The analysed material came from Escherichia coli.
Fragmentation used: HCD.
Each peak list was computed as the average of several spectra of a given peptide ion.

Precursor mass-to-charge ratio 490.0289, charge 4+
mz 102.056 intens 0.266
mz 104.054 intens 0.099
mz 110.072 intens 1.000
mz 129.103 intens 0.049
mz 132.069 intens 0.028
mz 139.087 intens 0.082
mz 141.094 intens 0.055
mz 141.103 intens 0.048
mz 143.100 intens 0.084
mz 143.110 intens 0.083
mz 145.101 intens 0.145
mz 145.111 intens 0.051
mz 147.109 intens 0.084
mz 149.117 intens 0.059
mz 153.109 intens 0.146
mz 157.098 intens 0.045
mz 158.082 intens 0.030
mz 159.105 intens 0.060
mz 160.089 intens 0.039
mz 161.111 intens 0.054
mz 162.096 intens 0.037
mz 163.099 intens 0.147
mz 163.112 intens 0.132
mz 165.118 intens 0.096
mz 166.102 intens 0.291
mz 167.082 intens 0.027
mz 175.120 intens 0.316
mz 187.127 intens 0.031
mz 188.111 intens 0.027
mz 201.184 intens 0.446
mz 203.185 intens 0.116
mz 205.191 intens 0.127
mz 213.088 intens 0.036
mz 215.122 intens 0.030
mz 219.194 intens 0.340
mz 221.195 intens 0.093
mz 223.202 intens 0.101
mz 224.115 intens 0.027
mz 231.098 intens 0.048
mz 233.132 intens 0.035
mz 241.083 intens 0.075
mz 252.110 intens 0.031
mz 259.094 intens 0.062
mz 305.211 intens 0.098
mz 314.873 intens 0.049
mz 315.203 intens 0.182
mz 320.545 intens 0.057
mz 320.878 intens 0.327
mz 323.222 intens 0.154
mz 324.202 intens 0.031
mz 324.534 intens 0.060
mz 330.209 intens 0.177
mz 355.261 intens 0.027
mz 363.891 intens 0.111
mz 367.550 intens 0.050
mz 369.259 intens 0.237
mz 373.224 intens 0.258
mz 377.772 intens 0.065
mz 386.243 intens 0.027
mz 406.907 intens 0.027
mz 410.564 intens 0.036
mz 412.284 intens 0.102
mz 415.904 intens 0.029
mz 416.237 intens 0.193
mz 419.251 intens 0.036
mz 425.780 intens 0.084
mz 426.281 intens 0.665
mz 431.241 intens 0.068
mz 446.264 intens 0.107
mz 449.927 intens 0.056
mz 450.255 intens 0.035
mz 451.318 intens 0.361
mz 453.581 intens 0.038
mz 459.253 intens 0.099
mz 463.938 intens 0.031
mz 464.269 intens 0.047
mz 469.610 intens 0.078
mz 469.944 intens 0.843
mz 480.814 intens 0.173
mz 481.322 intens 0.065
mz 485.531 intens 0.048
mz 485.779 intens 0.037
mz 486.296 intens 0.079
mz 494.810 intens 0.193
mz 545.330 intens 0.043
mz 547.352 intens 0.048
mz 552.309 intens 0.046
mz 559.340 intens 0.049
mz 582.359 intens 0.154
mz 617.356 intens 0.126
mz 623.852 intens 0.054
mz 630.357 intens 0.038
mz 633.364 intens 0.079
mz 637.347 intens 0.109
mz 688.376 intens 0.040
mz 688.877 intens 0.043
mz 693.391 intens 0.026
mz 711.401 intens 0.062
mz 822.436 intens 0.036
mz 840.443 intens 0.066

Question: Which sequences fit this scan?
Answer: {"(itraq8)-K(itraq8)NHEEEMK(itraq8)": "99%"}

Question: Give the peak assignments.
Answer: 451.318 is y1+, 582.359 is y2+, 711.401 is y3+, 840.443 is y4+, 369.259 is b1++, 426.281 is b2++, 494.810 is b3++, 330.209 is b3+++, 373.224 is b4+++, 623.852 is b5++, 416.237 is b5+++, 688.376 is b6++, 459.253 is b6+++, 693.391 is y3-H2O+, 822.436 is y4-H2O+, 486.296 is b3-NH3++, 485.531 is prec-H2O++++, 102.056 is imm(E), 104.054 is imm(M), 110.072 is imm(H), 305.211 is intact tag, 485.779 is prec-H2O++++ 13C, 688.877 is b6++ 13C

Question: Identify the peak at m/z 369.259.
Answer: m/z 369.259 = b1++; the first residue (K), charge 2+.